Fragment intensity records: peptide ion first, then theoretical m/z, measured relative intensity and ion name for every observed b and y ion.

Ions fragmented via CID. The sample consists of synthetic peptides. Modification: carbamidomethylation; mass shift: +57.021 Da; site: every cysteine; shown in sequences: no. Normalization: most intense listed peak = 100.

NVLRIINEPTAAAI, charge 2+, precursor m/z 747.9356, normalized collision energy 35
214.119:0.1 b2
274.176:1.0 y3
327.203:0.5 b3
345.213:0.6 y4
412.261:2.7 b7++
446.261:0.2 y5
476.782:0.1 b8++
483.304:3.6 b4
525.309:2.1 b9++
543.314:22.9 y6
575.833:2.5 b10++
596.388:3.3 b5
611.351:13.2 b11++
641.380:1.1 y12++
646.870:67.8 b12++
672.356:6.5 y7
682.388:100.0 b13++
690.914:0.3 y13++
709.472:14.4 b6
786.399:8.1 y8
823.515:12.0 b7
899.483:2.4 y9
952.557:37.8 b8
1012.567:2.9 y10
1049.610:1.0 b9
1150.658:3.4 b10
1168.668:1.4 y11
1221.695:7.5 b11
1281.753:1.5 y12
1292.732:3.8 b12
1363.769:0.6 b13
1380.821:0.1 y13

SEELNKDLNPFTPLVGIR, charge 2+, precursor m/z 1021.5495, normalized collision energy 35
288.203:0.1 y2
345.224:4.2 y3
346.124:3.0 b3
444.293:2.7 y4
459.209:1.9 b4
500.303:0.3 y9++
522.254:0.3 b9++
557.324:1.5 y10++
557.377:1.5 y5
573.251:2.7 b5
644.314:0.3 b11++
654.430:41.9 y6
671.380:0.6 y12++
701.346:2.7 b6
735.427:7.2 y13++
743.365:0.4 b13++
755.477:10.3 y7
792.449:7.6 y14++
816.373:14.7 b7
848.991:8.1 y15++
849.441:8.1 b15++
902.546:4.8 y8
913.512:15.0 y16++
929.457:13.1 b8
934.494:0.9 b17++
999.599:100.0 y9
1043.500:17.4 b9
1113.641:29.1 y10
1140.553:1.2 b10
1226.726:23.1 y11
1287.622:3.9 b11
1341.753:26.6 y12
1388.669:12.7 b12
1469.848:4.8 y13
1485.722:0.5 b13
1583.890:2.2 y14
1598.806:0.8 b14
1696.974:0.4 y15
1697.875:3.8 b15
1754.896:0.2 b16
1826.017:0.2 y16
1867.980:3.1 b17

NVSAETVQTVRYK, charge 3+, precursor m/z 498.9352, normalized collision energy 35
147.113:0.4 y1
214.119:10.4 b2
283.176:0.5 y4++
301.151:0.6 b3
310.176:0.2 y2
333.700:0.3 y5++
372.188:0.4 b4
397.730:1.4 y6++
447.264:0.8 y7++
562.309:2.6 y9++
565.346:0.7 y4
593.315:0.5 b11++
597.828:9.5 y10++
602.278:0.2 b6
641.344:100.0 y11++
666.393:1.1 y5
674.846:2.7 b12++
690.878:4.7 y12++
701.346:0.2 b7
794.452:0.4 y6
829.405:0.1 b8
893.520:0.1 y7
930.453:0.1 b9
994.568:0.1 y8
1029.521:0.1 b10
1123.611:0.1 y9
1281.680:0.1 y11

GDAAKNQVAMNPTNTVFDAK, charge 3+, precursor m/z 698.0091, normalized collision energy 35
218.150:5.6 y2
222.116:0.1 b5++
244.093:2.9 b3
279.138:0.5 b6++
290.160:0.3 y5++
315.130:3.7 b4
333.177:6.8 y3
343.167:1.7 b7++
392.701:7.2 b8++
428.220:22.4 b9++
443.225:2.8 b5
448.230:0.6 y8++
480.245:25.5 y4
493.740:28.2 b10++
496.756:50.2 y9++
550.761:42.9 b11++
553.777:23.0 y10++
557.268:2.6 b6
579.314:9.0 y5
599.288:7.3 b12++
619.298:17.5 y11++
649.812:12.8 b13++
654.816:13.4 y12++
680.361:41.5 y6
685.326:6.4 b7
704.350:1.3 y13++
706.833:2.0 b14++
757.357:9.3 b15++
768.380:5.3 y14++
784.395:25.8 b8
794.404:16.6 y7
806.891:15.8 b16++
825.401:2.7 y15++
855.432:39.7 b9
880.425:15.9 b17++
889.449:8.5 y16++
895.452:11.9 y8
924.967:8.6 y17++
937.939:9.6 b18++
960.486:3.6 y18++
973.457:18.6 b19++
986.472:26.3 b10
992.505:100.0 y9
1100.515:28.7 b11
1106.548:26.8 y10
1237.588:6.1 y11
1298.616:0.3 b13
1308.625:2.4 y12
1407.694:0.1 y13
1535.752:0.1 y14

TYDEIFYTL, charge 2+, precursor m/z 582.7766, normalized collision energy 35
233.150:33.0 y2
265.118:23.6 b2
396.213:45.8 y3
509.188:3.4 b4
543.281:79.7 y4
622.272:100.0 b5
656.365:6.0 y5
769.340:72.8 b6
932.404:34.6 b7
1033.451:23.9 b8

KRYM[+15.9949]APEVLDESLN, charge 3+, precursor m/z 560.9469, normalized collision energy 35
246.145:1.1 y2
285.203:0.4 b2
298.155:0.3 b4++
333.177:0.8 y3
382.200:0.3 b6++
446.721:1.2 b7++
448.267:1.0 b3
462.219:0.8 y4
496.255:3.2 b8++
552.797:14.1 b9++
577.246:1.1 y5
595.302:0.2 b4
610.311:2.0 b10++
666.339:0.7 b5
674.832:2.7 b11++
690.330:1.3 y6
718.348:14.3 b12++
763.392:0.6 b6
774.890:100.0 b13++
776.869:3.7 y13++
789.399:0.5 y7
892.435:0.4 b7
918.441:0.2 y8
991.503:2.9 b8
1015.494:0.1 y9
1086.531:0.1 y10
1104.587:0.1 b9
1348.657:0.1 b11
1435.689:0.1 b12

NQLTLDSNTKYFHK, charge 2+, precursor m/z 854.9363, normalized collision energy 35
243.109:2.8 b2
284.172:13.2 y2
356.193:19.3 b3
431.240:19.4 y3
457.241:13.8 b4
469.248:1.7 y7++
512.764:7.6 y8++
558.288:5.6 b10++
570.278:12.3 y9++
570.325:12.3 b5
594.303:51.4 y4
626.820:13.1 y10++
677.344:34.2 y11++
685.352:36.1 b6
713.354:12.5 b12++
722.398:27.6 y5
733.886:100.0 y12++
772.384:43.9 b7
781.884:84.2 b13++
797.915:46.3 y13++
823.446:71.9 y6

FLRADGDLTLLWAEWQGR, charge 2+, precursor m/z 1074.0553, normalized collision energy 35
360.199:1.0 y3
417.261:10.0 b3
488.298:4.4 b4
495.256:0.9 b9++
546.278:23.7 y4
603.325:97.6 b5
608.340:0.2 b11++
630.330:1.0 y10++
660.346:2.8 b6
675.321:4.5 y5
701.380:2.1 b12++
746.358:11.8 y6
775.373:100.0 b7
801.420:0.9 b14++
830.410:0.8 y14++
865.928:0.3 y15++
888.457:4.8 b8
894.459:0.9 b15++
932.437:16.4 y7
943.979:6.3 y16++
958.489:1.7 b16++
986.999:1.1 b17++
989.505:4.8 b9
1000.521:4.9 y17++
1045.521:15.9 y8
1102.589:5.3 b10
1158.605:7.4 y9
1215.673:12.8 b11
1259.653:8.9 y10
1372.737:92.0 y11
1401.753:7.9 b12
1472.790:6.2 b13
1487.764:3.4 y12
1544.786:84.9 y13
1601.832:16.2 b14
1659.812:4.8 y14
1730.850:6.1 y15
1787.911:1.2 b15
1886.951:0.1 y16
1915.970:0.8 b16
1972.992:1.9 b17

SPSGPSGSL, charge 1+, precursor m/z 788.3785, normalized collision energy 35
276.155:2.1 y3
329.146:16.2 b4
363.187:2.6 y4
426.198:9.6 b5
460.240:68.4 y5
513.230:12.7 b6
517.262:100.0 y6
570.252:13.3 b7
604.294:75.8 y7
657.284:50.6 b8
701.346:23.7 y8

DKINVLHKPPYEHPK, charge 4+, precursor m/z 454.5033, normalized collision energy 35
127.746:0.2 y3+++
147.113:7.8 y1
179.110:0.4 b3++
191.116:2.0 y3++
225.115:1.9 y5+++
236.132:3.1 b4++
244.129:21.3 b2
244.166:21.3 y2
257.466:2.2 y6+++
274.161:1.5 b7+++
285.666:3.2 b5++
332.515:12.8 y8+++
337.169:7.5 y5++
342.208:7.3 b6++
349.210:4.2 b9+++
357.213:7.0 b3
378.201:16.7 y9+++
381.224:9.2 y3
381.561:9.2 b10+++
385.695:8.6 y6++
410.737:23.2 b7++
415.896:100.0 y10+++
434.222:46.1 y7++
435.915:77.0 b11+++
471.256:10.7 b4
474.785:7.4 b8++
498.269:17.5 y8++
510.267:17.0 y4
523.311:9.5 b9++
524.616:44.0 b13+++
524.628:44.0 y13+++
556.967:16.6 b14+++
566.799:52.1 y9++
567.326:71.9 y14+++
570.325:36.5 b5
623.341:29.0 y10++
653.369:7.3 b11++
672.875:3.1 y11++
673.330:7.4 y5
683.409:15.5 b6
717.891:4.7 b12++
770.383:30.5 y6
786.420:5.5 b13++
786.438:5.5 y13++
820.468:1.1 b7
850.486:3.0 y14++
867.436:20.8 y7
948.562:0.7 b8
995.531:0.8 y8
1045.615:0.1 b9

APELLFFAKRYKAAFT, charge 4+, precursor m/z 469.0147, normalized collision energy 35
169.097:2.3 b2
267.134:0.6 y2
269.155:0.1 y5++
286.161:0.1 y7+++
298.140:1.1 b3
328.859:0.1 y8+++
338.171:0.7 y3
352.538:0.4 y9+++
391.897:0.4 b10+++
401.561:3.0 y10+++
409.208:0.5 y4
411.224:2.4 b4
428.737:1.1 y7++
446.252:0.8 b11+++
450.584:3.9 y11+++
488.278:3.1 y12+++
488.950:1.0 b12+++
492.785:1.0 y8++
509.292:0.2 b9++
524.308:3.0 b5
525.973:10.2 y13+++
528.303:5.4 y9++
536.308:1.1 b14+++
537.303:0.2 y5
585.331:7.6 b15+++
587.343:0.8 b10++
601.838:100.0 y10++
671.376:1.3 b6
675.372:7.3 y11++
700.366:0.3 y6
731.914:3.4 y12++
732.922:1.1 b12++
768.440:0.3 b13++
788.456:3.2 y13++
818.445:0.2 b7
852.977:0.8 y14++
856.468:0.1 y7
889.482:0.1 b8
901.504:0.1 y15++
1017.577:0.1 b9
1349.736:0.1 y11

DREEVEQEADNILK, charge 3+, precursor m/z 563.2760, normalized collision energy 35
187.144:0.7 y3++
201.093:1.9 b3++
244.166:1.4 y4++
260.197:12.8 y2
272.135:1.9 b2
301.679:7.8 y5++
315.148:5.2 b5++
337.198:1.9 y6++
373.281:4.6 y3
379.669:30.3 b6++
401.719:6.1 y7++
443.699:50.9 b7++
465.748:57.5 y8++
487.324:10.7 y4
508.220:78.1 b8++
530.221:45.4 b4
530.269:45.4 y9++
543.739:32.0 b9++
579.804:2.9 y10++
601.252:8.5 b10++
602.351:52.6 y5
629.289:56.0 b5
644.325:1.1 y11++
658.273:15.5 b11++
673.388:100.0 y6
708.846:2.0 y12++
714.815:45.7 b12++
758.332:58.0 b6
771.358:86.7 b13++
802.430:58.2 y7
886.390:12.4 b7
930.489:16.6 y8
1015.433:1.7 b8
1059.532:1.4 y9
1086.470:0.2 b9
1158.600:0.1 y10
1201.497:0.2 b10
1315.540:0.2 b11
1428.624:0.2 b12

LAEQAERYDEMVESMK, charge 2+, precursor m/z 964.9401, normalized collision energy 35
365.185:7.3 y3
442.230:5.2 b4
481.241:2.6 b8++
494.228:16.9 y4
513.267:6.8 b5
538.754:8.0 b9++
593.296:14.1 y5
603.275:16.0 b10++
642.309:6.9 b6
644.289:5.1 y10++
668.796:28.6 b11++
708.810:7.6 y11++
718.330:20.8 b12++
724.337:11.7 y6
744.329:1.8 y12++
798.410:16.0 b7
808.358:16.9 y13++
826.367:34.4 b14++
853.379:40.5 y7
872.879:8.8 y14++
891.887:31.4 b15++
908.398:100.0 y15++
968.406:2.7 y8
1076.501:66.0 b9
1131.470:3.6 y9
1205.543:31.3 b10
1287.571:17.1 y10
1336.584:22.6 b11
1416.613:3.8 y11
1435.652:52.1 b12
1487.651:3.8 y12
1564.695:44.0 b13
1615.709:1.1 y13
1651.727:21.3 b14
1782.767:12.4 b15

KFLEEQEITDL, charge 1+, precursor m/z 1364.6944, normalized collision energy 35
389.255:2.0 b3
518.297:7.9 b4
590.303:0.8 y5
647.340:24.4 b5
718.362:4.5 y6
775.398:19.8 b6
847.404:2.1 y7
904.441:35.9 b7
976.447:3.7 y8
1017.525:100.0 b8
1089.531:0.9 y9
1118.573:28.7 b9
1233.600:50.8 b10
1236.599:7.7 y10